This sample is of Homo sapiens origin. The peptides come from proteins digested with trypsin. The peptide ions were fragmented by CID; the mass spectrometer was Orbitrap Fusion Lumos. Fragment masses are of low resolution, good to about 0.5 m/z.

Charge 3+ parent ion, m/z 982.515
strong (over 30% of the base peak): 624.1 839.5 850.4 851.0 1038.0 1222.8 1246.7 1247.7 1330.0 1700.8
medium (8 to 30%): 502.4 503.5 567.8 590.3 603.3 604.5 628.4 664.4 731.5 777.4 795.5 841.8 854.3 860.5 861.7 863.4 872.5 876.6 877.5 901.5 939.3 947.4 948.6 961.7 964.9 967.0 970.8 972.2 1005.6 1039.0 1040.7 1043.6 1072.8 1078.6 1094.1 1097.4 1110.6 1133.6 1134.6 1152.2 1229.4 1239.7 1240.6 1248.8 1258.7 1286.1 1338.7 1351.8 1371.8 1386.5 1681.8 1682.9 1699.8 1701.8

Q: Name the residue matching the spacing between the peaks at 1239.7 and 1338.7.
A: Spacing 99.0 -> valine (V), residue mass 99.1.

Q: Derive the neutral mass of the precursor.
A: First m/z − 1.00728, then × 3: 2944.523 Da.

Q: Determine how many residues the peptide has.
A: The peptide is 23 residues long.

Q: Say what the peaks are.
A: y4 (502.4), y5 (603.3), b9 2+ (624.1), b4 (664.4), y6 (731.5), b5 (777.4), b12-H2O 2+ (795.5), y14 2+ (850.4), b13 2+ (854.3), y7 (860.5), b6 (876.6), b6 isotope (877.5), y8 (947.4), y8 isotope (948.6), b7 (1005.6), b16 2+ (1043.6), y9 (1110.6), b8 (1133.6), b8 isotope (1134.6), b19 2+ (1222.8), y10 (1239.7), y10 isotope (1240.6), b9 (1246.7), b9 isotope (1247.7), b21 2+ or y22 2+ (1330.0), y11 (1338.7), b22 2+ (1386.5), y14-H2O (1681.8), y14-H2O isotope (1682.9), y14 (1699.8), y14 isotope (1700.8)

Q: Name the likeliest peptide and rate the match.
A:
* [+229.1629]-GTLYIVEQIPTYVEYSEQTDVLR | almost certain

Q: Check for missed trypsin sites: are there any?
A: No missed cleavages.

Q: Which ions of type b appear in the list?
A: b4, b5, b6, b7, b8, b9, b13, b16, b19 and b22.

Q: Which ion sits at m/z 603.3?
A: Peak m/z 603.3 -> y5: the last 5 residues (TDVLR), charge 1+.

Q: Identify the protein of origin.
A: Phospholipase B-like 1 (PLBD1, Q6P4A8), residues 372 to 394.